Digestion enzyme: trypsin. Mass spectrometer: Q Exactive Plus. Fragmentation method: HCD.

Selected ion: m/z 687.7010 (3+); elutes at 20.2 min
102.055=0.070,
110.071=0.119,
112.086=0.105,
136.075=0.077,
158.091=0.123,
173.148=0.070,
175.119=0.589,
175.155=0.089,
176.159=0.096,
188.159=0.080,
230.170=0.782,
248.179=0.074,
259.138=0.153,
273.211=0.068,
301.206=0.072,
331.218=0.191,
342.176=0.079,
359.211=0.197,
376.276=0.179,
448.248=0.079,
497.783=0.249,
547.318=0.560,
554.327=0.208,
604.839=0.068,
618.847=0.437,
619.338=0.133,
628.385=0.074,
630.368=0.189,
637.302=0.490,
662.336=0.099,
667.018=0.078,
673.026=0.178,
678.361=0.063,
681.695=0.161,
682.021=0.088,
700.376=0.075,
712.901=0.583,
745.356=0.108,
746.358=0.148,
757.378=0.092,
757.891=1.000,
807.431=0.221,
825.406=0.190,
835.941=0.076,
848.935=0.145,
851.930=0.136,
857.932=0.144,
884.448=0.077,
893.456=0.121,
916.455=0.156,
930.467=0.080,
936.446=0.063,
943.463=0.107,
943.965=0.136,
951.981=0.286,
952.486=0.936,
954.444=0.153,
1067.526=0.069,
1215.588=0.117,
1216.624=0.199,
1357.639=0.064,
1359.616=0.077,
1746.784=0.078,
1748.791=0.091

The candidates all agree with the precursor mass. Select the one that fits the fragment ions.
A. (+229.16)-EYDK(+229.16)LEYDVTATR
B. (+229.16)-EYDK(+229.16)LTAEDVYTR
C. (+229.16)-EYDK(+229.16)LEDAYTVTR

Option A. Count of matched b and y ions: 18 for A, 11 for B and 12 for C.

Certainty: 99%
Peak labels: 102.055 (imm. E) | 112.086 (imm. R-NH3) | 136.075 (imm. Y) | 158.091 (y1-NH3+) | 175.119 (y1+) | 230.170 (tag ion) | 259.138 (y2-NH3+) | 331.218 (a1+) | 359.211 (b1+) | 448.248 (y4+) | 497.783 (b4++) | 547.318 (y5+) | 554.327 (b5++) | 618.847 (b6++) | 637.302 (b3+) | 662.336 (y6+) | 681.695 (precursor-H2O+++) | 682.021 (precursor-NH3+++) | 700.376 (b7++) | 712.901 (y10++) | 757.891 (b8++) | 807.431 (b9++) | 825.406 (y7+) | 848.935 (b10-H2O++) | 851.930 (y12++) | 884.448 (b11-H2O++) | 893.456 (b11++) | 936.446 (y8-H2O+) | 954.444 (y8+) | 1067.526 (y9+)